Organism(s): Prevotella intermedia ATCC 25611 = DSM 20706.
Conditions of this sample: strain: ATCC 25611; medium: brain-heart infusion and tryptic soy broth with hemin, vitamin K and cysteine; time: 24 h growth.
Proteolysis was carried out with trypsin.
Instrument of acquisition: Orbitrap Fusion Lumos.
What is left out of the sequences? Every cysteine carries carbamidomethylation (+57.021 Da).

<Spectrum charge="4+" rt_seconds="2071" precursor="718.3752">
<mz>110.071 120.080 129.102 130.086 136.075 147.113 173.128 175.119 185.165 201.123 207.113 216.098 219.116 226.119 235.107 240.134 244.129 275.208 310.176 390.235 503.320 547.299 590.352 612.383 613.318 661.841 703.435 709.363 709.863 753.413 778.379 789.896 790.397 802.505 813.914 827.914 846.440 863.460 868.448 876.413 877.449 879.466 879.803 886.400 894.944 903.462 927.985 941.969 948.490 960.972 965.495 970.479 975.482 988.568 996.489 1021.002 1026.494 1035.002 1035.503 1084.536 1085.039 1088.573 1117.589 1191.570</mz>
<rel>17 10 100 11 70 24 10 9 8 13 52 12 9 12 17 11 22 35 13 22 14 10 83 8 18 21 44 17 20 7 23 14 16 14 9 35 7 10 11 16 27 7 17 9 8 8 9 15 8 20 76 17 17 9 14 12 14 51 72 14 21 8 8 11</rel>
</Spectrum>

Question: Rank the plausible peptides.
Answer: AYDNTLNKIQEHQVVEGEVISIDKK, 99%

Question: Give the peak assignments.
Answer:
m/z 110.07: imm H
m/z 129.10: y1-H2O+
m/z 130.09: y1-NH3+
m/z 136.08: imm Y
m/z 147.11: y1+
m/z 173.13: int. IS-CO
m/z 201.12: int. IS
m/z 207.11: a2+
m/z 216.10: int. NT
m/z 235.11: b2+
m/z 244.13: int. DK
m/z 275.21: y2+
m/z 390.24: y3+
m/z 503.32: y4+
m/z 590.35: y5+
m/z 703.44: y6+
m/z 778.38: b13++
m/z 802.51: y7+
m/z 827.91: b14++
m/z 868.45: b15-H2O++
m/z 877.45: b15++
m/z 879.47: y23+++
m/z 879.80: y23+++ isotope
m/z 941.97: b16++
m/z 970.48: b17++
m/z 988.57: y9+
m/z 1026.49: b18-NH3++
m/z 1035.00: b18++
m/z 1035.50: b18++ isotope
m/z 1084.54: b19++
m/z 1085.04: b19++ isotope